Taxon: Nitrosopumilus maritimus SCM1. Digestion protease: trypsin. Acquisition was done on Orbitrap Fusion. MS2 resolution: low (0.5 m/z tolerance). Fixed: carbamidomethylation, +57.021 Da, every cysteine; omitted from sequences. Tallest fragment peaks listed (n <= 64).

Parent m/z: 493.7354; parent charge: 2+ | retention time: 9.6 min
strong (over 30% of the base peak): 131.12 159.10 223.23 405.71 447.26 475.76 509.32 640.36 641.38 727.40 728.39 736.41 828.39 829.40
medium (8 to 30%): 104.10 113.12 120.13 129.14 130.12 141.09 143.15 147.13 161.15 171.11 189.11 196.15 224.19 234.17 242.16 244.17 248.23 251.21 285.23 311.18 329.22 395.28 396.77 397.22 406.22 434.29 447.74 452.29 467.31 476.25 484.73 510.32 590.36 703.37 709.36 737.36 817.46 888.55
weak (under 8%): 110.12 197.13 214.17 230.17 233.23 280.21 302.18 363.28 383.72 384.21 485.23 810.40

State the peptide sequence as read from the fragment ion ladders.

The precursor m/z of 493.7354 at charge 2+ translates to a neutral mass of 985.456 Da.

Reading from the C-terminal end, the y series starts at water plus a proton (19.018):
y1 147.13: +128.11 = K/Q
y2 248.23: +101.10 = T
y3 395.28: +147.05 = F
y4 452.29: +57.01 = G
y5 509.32: +57.03 = G
y6 640.36: +131.04 = M
y7 727.40: +87.04 = S
y8 828.39: +100.99 = T
Last y ion to whole peptide (MH+): 158.07 = a gap, perhaps A + S, or G + T

Sequence with mass gaps: [158.07 Da]TSMGGFT(K/Q).

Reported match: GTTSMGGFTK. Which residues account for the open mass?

Gap 158.07 -> GT (158.069)
Total: 985.454 Da calculated, 985.456 Da from the precursor.

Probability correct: 99%
Annotated peaks: immonium M = 104.10 | immonium F = 120.13 | y1-H2O = 129.14 | a2 = 131.12 | b2-H2O = 141.09 | y1 = 147.13 | b2 = 159.10 | y2-H2O = 230.17 | b3-H2O = 242.16 | y2 = 248.23 | b4-H2O = 329.22 | y3 = 395.28 | y4-H2O = 434.29 | y4 = 452.29 | p-H2O++ = 484.73 | y5 = 509.32 | y5 isotope = 510.32 | y6 = 640.36 | y6 isotope = 641.38 | y7-H2O = 709.36 | y7 = 727.40 | y7 isotope = 728.39 | y8-H2O = 810.40 | y8 = 828.39 | y8 isotope = 829.40